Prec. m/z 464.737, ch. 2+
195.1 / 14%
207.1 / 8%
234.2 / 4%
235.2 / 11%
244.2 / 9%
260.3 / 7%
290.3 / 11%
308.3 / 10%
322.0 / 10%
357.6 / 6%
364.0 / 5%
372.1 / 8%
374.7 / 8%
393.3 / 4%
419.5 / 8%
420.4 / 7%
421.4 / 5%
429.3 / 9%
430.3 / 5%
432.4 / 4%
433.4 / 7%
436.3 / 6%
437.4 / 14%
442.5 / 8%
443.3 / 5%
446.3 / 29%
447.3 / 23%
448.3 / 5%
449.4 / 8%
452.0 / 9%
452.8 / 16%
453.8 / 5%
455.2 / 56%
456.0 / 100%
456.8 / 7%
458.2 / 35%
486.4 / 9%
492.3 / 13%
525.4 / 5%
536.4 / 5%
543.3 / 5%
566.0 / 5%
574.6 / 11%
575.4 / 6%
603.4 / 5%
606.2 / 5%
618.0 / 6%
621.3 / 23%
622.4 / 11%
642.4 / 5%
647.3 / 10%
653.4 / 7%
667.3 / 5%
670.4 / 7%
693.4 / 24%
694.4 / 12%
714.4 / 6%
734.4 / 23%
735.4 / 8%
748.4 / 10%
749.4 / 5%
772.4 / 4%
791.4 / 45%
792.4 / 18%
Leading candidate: HGLEVMSR
How sure: 99%
Intensity explained: 41% | Bonds covered: 6 of 7 | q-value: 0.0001 | Organism: Magallana gigas | Order taken from the database: S7-R8
Ion assignments:
195.1 / 14% (b2)
207.1 / 8% (n/a)
234.2 / 4% (n/a)
235.2 / 11% (n/a)
244.2 / 9% (y2-H2O)
260.3 / 7% (n/a)
290.3 / 11% (b3-H2O)
308.3 / 10% (b3)
322.0 / 10% (n/a)
357.6 / 6% (n/a)
364.0 / 5% (n/a)
372.1 / 8% (n/a)
374.7 / 8% (n/a)
393.3 / 4% (y3)
419.5 / 8% (n/a)
420.4 / 7% (n/a)
421.4 / 5% (n/a)
429.3 / 9% (n/a)
430.3 / 5% (n/a)
432.4 / 4% (n/a)
433.4 / 7% (n/a)
436.3 / 6% (n/a)
437.4 / 14% (b4)
442.5 / 8% (n/a)
443.3 / 5% (n/a)
446.3 / 29% (n/a)
447.3 / 23% (n/a)
448.3 / 5% (n/a)
449.4 / 8% (n/a)
452.0 / 9% (n/a)
452.8 / 16% (n/a)
453.8 / 5% (n/a)
455.2 / 56% (n/a)
456.0 / 100% (parent-H2O^2+)
456.8 / 7% (n/a)
458.2 / 35% (n/a)
486.4 / 9% (n/a)
492.3 / 13% (y4)
525.4 / 5% (n/a)
536.4 / 5% (b5)
543.3 / 5% (n/a)
566.0 / 5% (n/a)
574.6 / 11% (n/a)
575.4 / 6% (n/a)
603.4 / 5% (y5-H2O)
606.2 / 5% (n/a)
618.0 / 6% (n/a)
621.3 / 23% (y5)
622.4 / 11% (y5 isotope)
642.4 / 5% (n/a)
647.3 / 10% (n/a)
653.4 / 7% (n/a)
667.3 / 5% (b6)
670.4 / 7% (n/a)
693.4 / 24% (n/a)
694.4 / 12% (n/a)
714.4 / 6% (n/a)
734.4 / 23% (y6)
735.4 / 8% (y6 isotope)
748.4 / 10% (n/a)
749.4 / 5% (n/a)
772.4 / 4% (n/a)
791.4 / 45% (y7)
792.4 / 18% (y7 isotope)

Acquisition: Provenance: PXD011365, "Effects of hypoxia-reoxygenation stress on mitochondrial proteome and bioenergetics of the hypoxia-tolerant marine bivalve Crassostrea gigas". In terms of species, the sample is from Magallana gigas. Recorded for this sample: material: gill mitochondria; extract: phosphoprotein-enriched mitochondrial proteins. The peptides come from proteins digested with trypsin. Fragments were measured at unit resolution, so match them within 0.5 m/z.